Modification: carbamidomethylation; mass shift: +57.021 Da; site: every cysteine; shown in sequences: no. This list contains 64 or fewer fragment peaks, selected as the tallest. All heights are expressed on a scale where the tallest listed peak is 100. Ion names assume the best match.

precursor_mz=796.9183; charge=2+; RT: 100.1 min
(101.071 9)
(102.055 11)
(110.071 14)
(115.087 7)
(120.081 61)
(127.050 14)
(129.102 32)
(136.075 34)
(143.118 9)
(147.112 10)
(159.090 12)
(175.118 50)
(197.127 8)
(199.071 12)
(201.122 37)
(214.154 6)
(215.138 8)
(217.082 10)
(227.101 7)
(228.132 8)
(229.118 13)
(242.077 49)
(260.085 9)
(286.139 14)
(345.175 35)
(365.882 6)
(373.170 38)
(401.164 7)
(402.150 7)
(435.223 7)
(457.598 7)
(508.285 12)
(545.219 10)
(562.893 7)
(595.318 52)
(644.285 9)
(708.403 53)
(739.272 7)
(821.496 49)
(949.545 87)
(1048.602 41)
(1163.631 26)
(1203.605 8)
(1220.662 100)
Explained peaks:
| m/z | ion |
|---|---|
| 175.12 | y1 |
| 508.29 | y4 |
| 595.32 | y5 |
| 708.40 | y6 |
| 821.50 | y7 |
| 949.55 | y8 |
| 1048.60 | y9 |
| 1163.63 | y10 |
| 1220.66 | y11 |
| 260.09 | b2 |
| 373.17 | b3 |
| 545.22 | b5 |
| 644.29 | b6 |
| 242.08 | b2-H2O |
| 345.18 | a3 |
| 201.12 | internal LS |
| 228.13 | internal VQ |
| 229.12 | internal DI |
| 286.14 | internal DIG |
| 401.16 | internal DIGD |
| 435.22 | internal LSSF |
| 101.07 | imm(Q) |
| 120.08 | imm(F) |
Top hit: [Carbamyl]-TDIGDVQILSSFVR
Chance of being right: 99%
Alternatives: n/a
Calculated mass: 1591.8206 Da
Error: +0.9 ppm
Backbone bonds with an ion: 10 of 13
Order taken from the database: T1-D2, S11-V13

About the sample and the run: Derived from Homo sapiens. Conditions of this sample: material: liver tissue; method: LC-MS/MS, Q Exactive HF. The sample was digested using trypsin. Fragmentation was done with HCD.